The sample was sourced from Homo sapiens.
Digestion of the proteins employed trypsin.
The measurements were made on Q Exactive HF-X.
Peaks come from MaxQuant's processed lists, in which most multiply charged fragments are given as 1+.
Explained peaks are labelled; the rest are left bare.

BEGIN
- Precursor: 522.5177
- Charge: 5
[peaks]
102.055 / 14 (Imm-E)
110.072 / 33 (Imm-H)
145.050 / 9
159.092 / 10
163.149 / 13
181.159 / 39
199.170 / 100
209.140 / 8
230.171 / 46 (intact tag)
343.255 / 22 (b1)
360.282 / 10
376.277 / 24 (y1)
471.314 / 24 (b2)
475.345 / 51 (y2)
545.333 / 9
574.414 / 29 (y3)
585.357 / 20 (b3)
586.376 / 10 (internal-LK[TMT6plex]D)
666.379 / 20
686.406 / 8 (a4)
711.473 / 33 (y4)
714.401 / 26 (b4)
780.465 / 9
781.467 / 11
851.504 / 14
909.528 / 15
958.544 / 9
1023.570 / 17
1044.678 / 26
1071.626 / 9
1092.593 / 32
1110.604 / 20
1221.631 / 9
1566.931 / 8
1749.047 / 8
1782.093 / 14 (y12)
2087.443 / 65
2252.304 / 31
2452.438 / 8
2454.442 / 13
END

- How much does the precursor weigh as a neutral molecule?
  Neutral mass = 5 × (m/z − 1.00728) = 2607.552 Da.

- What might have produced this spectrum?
  [TMT6plex]-LQNEILK[TMT6plex]DLSDGIHVVK[TMT6plex]
Assignment confidence: near certain
Close rivals: nothing close

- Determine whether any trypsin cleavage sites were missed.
  Missed after K7; count 1.

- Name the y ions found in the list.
  y1, y2, y3, y4 and y12.

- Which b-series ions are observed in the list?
  b1, b2, b3 and b4.